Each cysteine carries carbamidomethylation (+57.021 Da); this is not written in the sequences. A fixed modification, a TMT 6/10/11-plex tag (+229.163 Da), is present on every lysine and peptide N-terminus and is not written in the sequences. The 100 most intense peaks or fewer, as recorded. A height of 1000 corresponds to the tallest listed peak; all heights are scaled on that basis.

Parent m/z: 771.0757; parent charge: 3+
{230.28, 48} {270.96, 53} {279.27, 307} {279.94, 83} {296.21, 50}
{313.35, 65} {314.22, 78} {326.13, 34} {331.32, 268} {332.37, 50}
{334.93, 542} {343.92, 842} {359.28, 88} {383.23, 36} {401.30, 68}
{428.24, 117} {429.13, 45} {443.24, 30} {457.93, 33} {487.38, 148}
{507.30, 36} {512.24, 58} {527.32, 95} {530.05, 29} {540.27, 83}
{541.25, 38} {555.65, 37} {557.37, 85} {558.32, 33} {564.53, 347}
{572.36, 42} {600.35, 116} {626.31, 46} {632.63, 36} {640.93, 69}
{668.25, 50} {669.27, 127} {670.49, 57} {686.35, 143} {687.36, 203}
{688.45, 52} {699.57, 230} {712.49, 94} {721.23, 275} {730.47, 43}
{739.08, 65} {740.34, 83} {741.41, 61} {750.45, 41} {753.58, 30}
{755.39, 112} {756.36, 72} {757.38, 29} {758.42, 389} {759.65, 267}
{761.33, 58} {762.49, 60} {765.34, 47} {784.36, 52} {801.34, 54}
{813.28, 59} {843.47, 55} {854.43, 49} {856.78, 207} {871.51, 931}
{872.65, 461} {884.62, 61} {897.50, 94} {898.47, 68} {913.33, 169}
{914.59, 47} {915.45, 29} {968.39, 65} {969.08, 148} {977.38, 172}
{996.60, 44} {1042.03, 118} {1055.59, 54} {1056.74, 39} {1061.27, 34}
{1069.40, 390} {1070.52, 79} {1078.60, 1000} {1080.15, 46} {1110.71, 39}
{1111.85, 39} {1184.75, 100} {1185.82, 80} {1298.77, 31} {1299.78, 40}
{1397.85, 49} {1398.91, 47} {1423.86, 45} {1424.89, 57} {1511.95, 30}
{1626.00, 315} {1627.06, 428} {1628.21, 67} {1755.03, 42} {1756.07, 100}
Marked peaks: y2 at 331.32, y4 at 557.37, y4 2+ at 279.27, y5 at 686.35, y5 2+ at 343.92, y6 at 801.34, y6 2+ at 401.30, y7 at 914.59, y8 2+ at 507.30, y9 2+ at 564.53, y12 2+ at 721.23, y15 2+ at 856.78, y16 2+ at 913.33, y17 2+ at 977.38, b1 at 359.28, b2 at 487.38, b3 at 600.35, b4 at 687.36, b5 at 758.42, b6 at 871.51, b8 at 1055.59, b9 at 1184.75, b10 at 1298.77, b11 at 1397.85, b11 2+ at 699.57, b13 at 1626.00, b14 at 1755.03, b17 2+ at 1069.40, y2-NH3 at 314.22, y3-NH3 at 443.24, y4-NH3 at 540.27, y6-NH3 at 784.36, y7-NH3 at 897.50, y8-NH3 at 996.60, b5-H2O at 740.34, b10-H2O 2+ at 640.93, a3 at 572.36, a5 at 730.47, y5-NH3 or b4-H2O at 669.27, y4-NH3 iso1 at 541.25, y4 iso1 at 558.32, b4 iso1 at 688.45, b6 iso1 at 872.65, y7-NH3 iso1 at 898.47, y7 iso1 at 915.45, b8 iso1 at 1056.74, b9 iso1 at 1185.82, b11 iso1 at 1398.91
Match: EQLSALPSENVLDEPERR
ID confidence: 99%
Mods: only the fixed ones | Formula: C95[13C]4H164N27[15N]O35 | Calculated mass: 2310.2018 Da | Error: +1.5 ppm | Intensity explained: 60% | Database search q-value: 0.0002 | Protein match: Mannose-1-phosphate guanylyltransferase (PAPYR_3504, A0ABQ8URW0) | Position in protein: 92-109 | Taxon: Paratrimastix pyriformis | Order not fixed by the main ion series: P7-S8, P15-E16

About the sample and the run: Sample organism: Paratrimastix pyriformis. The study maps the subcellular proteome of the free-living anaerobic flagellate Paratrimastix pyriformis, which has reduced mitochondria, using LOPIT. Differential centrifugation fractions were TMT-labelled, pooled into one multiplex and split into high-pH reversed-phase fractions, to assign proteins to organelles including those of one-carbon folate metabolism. Sample conditions: material: cells; tmt channels: differential centrifugation subcellular fractions (LOPIT). The protease used was trypsin. Acquired on Orbitrap Fusion with CID. Expect fragment mass errors of up to 0.5 m/z.